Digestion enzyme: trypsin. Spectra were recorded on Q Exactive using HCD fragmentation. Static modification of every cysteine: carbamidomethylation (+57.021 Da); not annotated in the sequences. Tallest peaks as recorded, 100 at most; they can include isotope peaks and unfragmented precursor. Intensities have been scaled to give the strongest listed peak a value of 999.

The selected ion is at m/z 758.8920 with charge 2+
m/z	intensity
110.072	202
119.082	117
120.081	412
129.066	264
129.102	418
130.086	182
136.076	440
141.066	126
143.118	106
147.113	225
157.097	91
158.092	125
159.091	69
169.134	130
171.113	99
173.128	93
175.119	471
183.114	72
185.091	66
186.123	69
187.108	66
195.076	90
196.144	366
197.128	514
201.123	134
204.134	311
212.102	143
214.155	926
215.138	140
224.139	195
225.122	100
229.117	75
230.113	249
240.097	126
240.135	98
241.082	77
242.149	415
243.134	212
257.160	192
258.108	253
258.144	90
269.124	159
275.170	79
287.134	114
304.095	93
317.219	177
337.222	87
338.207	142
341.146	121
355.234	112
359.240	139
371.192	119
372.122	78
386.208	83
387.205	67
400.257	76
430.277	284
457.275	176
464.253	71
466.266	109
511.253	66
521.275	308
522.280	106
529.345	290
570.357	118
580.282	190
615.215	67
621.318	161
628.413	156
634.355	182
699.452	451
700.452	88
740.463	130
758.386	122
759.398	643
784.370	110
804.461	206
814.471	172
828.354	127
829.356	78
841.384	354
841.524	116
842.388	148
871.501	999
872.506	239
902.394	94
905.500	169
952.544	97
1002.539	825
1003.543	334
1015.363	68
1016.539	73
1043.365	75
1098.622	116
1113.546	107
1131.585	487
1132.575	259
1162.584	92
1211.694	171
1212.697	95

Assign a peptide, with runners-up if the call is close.
VGTQEMGDAVVAALR, secure

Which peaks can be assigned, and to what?
175.119 is y1; 359.240 is y3; 430.277 is y4; 529.345 is y5; 628.413 is y6; 699.452 is y7; 814.471 is y8; 871.501 is y9; 1002.539 is y10; 1131.585 is y11; 157.097 is b2; 258.144 is b3; 158.092 is y1-NH3; 621.318 is y12-H2O++; 240.135 is b3-H2O; 129.102 is a2; 242.149 is int. VAA; 269.124 is int. GTQ-H2O; 287.134 is int. GTQ; 304.095 is int. MGD; 355.234 is int. VAAL; 700.452 is y7 isotope; 872.506 is y9 isotope; 1003.543 is y10 isotope

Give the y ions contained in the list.
y1, y3, y4, y5, y6, y7, y8, y9, y10 and y11.

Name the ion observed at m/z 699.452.
The m/z 699.452 peak is y7, meaning the last 7 residues (AVVAALR), charge 1+.

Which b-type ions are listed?
b2 and b3.

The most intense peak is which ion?
Ion: y9. m/z: 871.501. Corresponds to the last 9 residues (GDAVVAALR), charge 1+.